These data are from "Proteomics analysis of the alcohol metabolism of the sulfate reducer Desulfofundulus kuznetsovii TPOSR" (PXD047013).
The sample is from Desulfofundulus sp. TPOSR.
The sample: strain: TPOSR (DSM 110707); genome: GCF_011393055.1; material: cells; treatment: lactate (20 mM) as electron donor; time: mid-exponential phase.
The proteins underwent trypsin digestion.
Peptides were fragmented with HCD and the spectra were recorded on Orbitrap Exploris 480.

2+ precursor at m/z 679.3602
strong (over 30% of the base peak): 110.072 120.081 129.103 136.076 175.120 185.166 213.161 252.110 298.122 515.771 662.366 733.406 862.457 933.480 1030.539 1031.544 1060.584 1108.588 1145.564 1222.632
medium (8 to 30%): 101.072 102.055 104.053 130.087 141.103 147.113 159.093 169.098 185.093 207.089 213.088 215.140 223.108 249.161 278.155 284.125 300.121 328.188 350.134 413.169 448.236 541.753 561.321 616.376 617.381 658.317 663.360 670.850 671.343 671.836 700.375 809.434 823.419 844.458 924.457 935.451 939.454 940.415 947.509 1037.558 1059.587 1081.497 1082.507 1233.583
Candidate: LVDPAEATIMAAR, 0.90
Molecular formula: C58H100N16O19S | Bonds covered: 9 of 12 | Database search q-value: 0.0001 | Precursor neutral mass: 1356.706 Da
Fragment annotation: y1 at 175.12, y4 at 448.24, y5 at 561.32, y6 at 662.37, y7 at 733.41, y8 at 862.46, y9 at 933.48, y10 at 1030.54, y10^2 at 515.77, y11 at 1145.56, b2 at 213.16, b3 at 328.19, a2 at 185.17, precursor-NH3^2 at 670.85, DPA internal at 284.13, DPAE internal at 413.17, immonium E at 102.06, immonium M at 104.05, y10 M+1 at 1031.54